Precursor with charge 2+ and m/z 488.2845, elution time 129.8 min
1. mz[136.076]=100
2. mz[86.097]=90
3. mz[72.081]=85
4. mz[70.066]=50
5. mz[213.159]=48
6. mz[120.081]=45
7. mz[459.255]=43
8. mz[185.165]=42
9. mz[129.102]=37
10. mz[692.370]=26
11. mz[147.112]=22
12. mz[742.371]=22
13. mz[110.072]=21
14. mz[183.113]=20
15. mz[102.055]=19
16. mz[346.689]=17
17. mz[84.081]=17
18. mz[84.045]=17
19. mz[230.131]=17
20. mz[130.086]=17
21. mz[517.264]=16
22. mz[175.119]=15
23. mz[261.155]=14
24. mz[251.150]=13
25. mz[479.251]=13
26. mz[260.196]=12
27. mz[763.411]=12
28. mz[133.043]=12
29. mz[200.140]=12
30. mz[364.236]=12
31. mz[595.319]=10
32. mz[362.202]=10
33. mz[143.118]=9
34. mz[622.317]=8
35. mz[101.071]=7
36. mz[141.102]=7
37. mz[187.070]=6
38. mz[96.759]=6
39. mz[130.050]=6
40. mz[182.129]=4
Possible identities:
  VLAPSYIGR (prob. 98%)
PTMs: none
Calculated monoisotopic mass: 974.5549 Da
Matched intensity: 52%
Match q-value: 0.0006
Protein match: 5'-nucleotidase (TRIADDRAFT_32243, B3SAL2)
Position in protein: 490-498
Observed mass: 974.554 Da
Explained peaks: 70.066 Imm-P, 72.081 Imm-V, 86.097 Imm-L/I, 136.076 Imm-Y, 175.119 y1, 185.165 a2, 213.159 b2, 346.689 y6++, 595.319 y5, 692.370 y6, 763.411 y7
Further peaks fit a co-eluting peptide: IRIDEDVYPTGGK (3+), giving 147.112 y1, 261.155 y3, 362.202 y4, 459.255 y5, 622.317 y6, 742.371 b6

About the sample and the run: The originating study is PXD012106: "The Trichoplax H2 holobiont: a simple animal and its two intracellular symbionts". Sample organism: Trichoplax sp. H2. Recorded for this sample: material: whole animals. Enzyme: trypsin. Spectra from Q Exactive, fragmentation method HCD.